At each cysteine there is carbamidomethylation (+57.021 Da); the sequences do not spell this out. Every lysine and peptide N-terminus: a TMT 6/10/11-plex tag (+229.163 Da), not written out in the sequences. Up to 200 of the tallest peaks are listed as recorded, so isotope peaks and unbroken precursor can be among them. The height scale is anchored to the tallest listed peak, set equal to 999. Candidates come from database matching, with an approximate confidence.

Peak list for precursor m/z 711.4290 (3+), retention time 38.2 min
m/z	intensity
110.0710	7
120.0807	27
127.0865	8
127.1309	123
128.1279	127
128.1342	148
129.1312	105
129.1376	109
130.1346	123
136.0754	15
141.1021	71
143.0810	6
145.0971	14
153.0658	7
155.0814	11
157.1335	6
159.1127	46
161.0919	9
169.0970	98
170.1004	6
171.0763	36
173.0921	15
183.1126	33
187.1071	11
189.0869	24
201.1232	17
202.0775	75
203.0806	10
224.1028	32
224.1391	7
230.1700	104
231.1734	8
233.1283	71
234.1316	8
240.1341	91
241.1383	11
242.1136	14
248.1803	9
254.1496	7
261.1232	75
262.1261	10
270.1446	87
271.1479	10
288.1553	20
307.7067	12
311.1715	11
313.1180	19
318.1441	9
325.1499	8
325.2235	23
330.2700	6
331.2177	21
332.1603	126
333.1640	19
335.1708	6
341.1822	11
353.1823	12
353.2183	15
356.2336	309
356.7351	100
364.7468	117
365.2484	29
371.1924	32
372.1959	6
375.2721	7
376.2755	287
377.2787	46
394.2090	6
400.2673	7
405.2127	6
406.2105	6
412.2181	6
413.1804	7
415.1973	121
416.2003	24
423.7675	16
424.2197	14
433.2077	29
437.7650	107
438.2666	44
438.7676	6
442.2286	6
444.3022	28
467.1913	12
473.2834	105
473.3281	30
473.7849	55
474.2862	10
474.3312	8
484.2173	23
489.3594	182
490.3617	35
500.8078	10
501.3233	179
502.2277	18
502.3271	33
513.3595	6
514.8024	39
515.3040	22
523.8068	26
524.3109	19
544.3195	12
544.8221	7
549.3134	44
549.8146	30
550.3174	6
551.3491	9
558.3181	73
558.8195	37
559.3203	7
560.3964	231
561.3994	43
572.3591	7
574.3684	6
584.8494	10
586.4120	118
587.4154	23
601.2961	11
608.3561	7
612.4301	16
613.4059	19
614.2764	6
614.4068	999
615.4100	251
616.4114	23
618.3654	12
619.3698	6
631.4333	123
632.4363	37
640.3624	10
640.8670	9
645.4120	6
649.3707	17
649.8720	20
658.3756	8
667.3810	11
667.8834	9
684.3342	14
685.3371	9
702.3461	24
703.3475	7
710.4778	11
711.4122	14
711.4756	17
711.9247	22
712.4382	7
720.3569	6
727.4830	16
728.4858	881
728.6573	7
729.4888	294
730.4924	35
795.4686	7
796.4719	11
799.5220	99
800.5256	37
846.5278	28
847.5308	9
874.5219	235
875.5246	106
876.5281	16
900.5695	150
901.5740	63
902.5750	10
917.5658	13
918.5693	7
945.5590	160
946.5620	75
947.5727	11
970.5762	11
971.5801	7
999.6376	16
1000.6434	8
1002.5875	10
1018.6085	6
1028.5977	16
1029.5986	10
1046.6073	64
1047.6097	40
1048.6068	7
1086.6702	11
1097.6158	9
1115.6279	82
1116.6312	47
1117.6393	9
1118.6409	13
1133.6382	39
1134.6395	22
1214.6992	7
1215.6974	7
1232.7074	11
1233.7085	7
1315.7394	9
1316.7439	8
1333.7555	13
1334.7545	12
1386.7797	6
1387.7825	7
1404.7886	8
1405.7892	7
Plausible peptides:
#1 TLGIPYATSVTAPAAIK | 0.99
Mods: only the fixed ones | Theoretical neutral mass: 2131.2658 Da | Intensity explained: 82% | Source protein: Erythromycin biosynthesis protein CIII-like C-terminal domain-containing protein (EU348_06900, A0A411DKM4) | Residues: 130-146 | Precursor neutral mass: 2131.265 Da
Assignments:
614.41  b4
728.49  y5
356.23  y5-NH3++
729.49  y5 13C
376.28  y1
615.41  b4 13C
874.52  b6
560.40  y3
489.36  y2
501.32  b3
945.56  b7
900.57  y7
128.13  reporter ion
128.13  reporter ion
332.16  int PYA
631.43  y4
127.13  reporter ion
130.13  reporter ion
586.41  a4
364.75  y5++
129.14  reporter ion
875.52  b6 13C
129.13  reporter ion
230.17  whole tag
356.74  y5-NH3++ 13C
799.52  y6
169.10  int AP
240.13  int APA
270.14  int TAP
1115.63  b9-H2O
946.56  b7 13C
261.12  int PY
233.13  int PY-CO
141.10  int AP-CO
1046.61  b8
901.57  y7 13C
1116.63  b9-H2O 13C
159.11  int SV-CO
377.28  y1 13C
561.40  y3 13C
1047.61  b8 13C
1133.64  b9
632.44  y4 13C
800.53  y6 13C
171.08  int TS-H2O
730.49  y5 13C2
490.36  y2 13C
183.11  int VT-H2O
502.33  b3 13C
473.33  a3
433.21  int PYAT
365.25  y5++ 13C
846.53  a6
444.30  b2
189.09  int TS
587.42  a4 13C
616.41  b4 13C2
1134.64  b9 13C
331.22  b1
288.16  int TSV
333.16  int PYA 13C
201.12  int VT
1028.60  b8-H2O
876.53  b6 13C2
999.64  y8
136.08  imm. Y
353.22  int PAAI
173.09  int AT
145.10  int AT-CO
917.57  a7
1118.64  b9-H2O 13C3
1333.76  b11
307.71  y4-NH3++
1334.75  b11 13C
947.57  b7 13C2
155.08  int AT-H2O
1086.67  y9
1232.71  b10
187.11  int SV
311.17  int APAA
241.14  int APA 13C
341.18  int TAPA
902.58  y7 13C2
271.15  int TAP 13C
1029.60  b8-H2O 13C
262.13  int PY 13C
1117.64  b9-H2O 13C2
161.09  int TS-CO
847.53  a6 13C
1315.74  b11-H2O
231.17  whole tag 13C
1316.74  b11-H2O 13C
474.33  a3 13C
1000.64  y8 13C
234.13  int PY-CO 13C
1404.79  b12
400.27  y6++
1214.70  b10-H2O
1215.70  b10-H2O 13C
1405.79  b12 13C
918.57  a7 13C
1233.71  b10 13C
1048.61  b8 13C2
1387.78  b12-H2O 13C
170.10  int AP 13C
143.08  int AA
1386.78  b12-H2O
1018.61  a8

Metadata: The sample originates from Chryseobacterium sp. P567. Sample conditions: strain: WX1; material: cells; time: 24 h; medium: doxycycline degradation medium. Digestion: trypsin. Measured on Orbitrap Exploris 480 (HCD).